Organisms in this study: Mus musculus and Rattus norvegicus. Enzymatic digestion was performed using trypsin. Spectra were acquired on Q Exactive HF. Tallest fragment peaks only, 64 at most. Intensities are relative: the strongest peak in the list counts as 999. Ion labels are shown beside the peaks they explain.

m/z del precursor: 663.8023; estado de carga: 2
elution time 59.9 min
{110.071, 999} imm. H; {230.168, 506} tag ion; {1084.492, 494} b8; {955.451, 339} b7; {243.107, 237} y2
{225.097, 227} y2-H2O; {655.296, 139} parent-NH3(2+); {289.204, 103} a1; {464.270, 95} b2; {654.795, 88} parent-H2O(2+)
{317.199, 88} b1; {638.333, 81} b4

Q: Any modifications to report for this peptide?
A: Yes. Mods: a TMT 6/10/11-plex tag on the N-terminus.

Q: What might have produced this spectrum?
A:
* (tmt)-SFSSSTEEHS [very strong, 99%]

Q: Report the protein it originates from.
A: Small glutamine-rich tetratricopeptide repeat-containing protein beta (Sgtb, Q80W98, Rattus norvegicus), residues 295 to 304.